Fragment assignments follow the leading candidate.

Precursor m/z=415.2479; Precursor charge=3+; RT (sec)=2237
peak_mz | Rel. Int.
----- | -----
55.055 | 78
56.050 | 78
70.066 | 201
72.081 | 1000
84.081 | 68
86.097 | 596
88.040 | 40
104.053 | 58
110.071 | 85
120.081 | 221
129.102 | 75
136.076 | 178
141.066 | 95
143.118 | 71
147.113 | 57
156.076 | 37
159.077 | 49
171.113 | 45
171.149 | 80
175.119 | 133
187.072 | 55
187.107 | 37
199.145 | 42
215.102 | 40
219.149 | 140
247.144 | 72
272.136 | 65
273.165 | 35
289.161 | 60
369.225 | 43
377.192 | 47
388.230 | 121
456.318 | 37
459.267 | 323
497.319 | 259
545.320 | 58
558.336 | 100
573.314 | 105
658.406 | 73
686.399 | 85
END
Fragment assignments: 175.119 y1+ +R, 289.161 y2+ +N, 388.230 y3+ +V, 459.267 y4+ +A, 558.336 y5+ +V, 377.192 b3+ +YGR, 573.314 b5+ +PV, 686.399 b6+ +L, 272.136 y2-NH3+, 545.320 a5+, 658.406 a6+, 143.118 VA-CO internal, 171.113 VA internal, 70.066 Imm-P, 72.081 Imm-V, 86.097 Imm-L/I, 136.076 Imm-Y
Shortlist:
- YGRPVLVAVNR [0.99]
Mass error: +1.8 ppm
Bonds covered: 7 of 10
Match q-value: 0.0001
Protein match: Formate--tetrahydrofolate ligase (fhs, A0A3F3H3C6)
Protein positions: 371-381
Species: Fructobacillus tropaeoli
Neutral mass: 1242.722 Da
Stretches of unproven order: Y1-R3, P4-V5

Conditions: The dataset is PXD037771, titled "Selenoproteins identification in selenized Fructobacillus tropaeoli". Species: Fructobacillus tropaeoli. For digestion, trypsin was used. The spectra come from Q Exactive HF, and fragmentation was by HCD.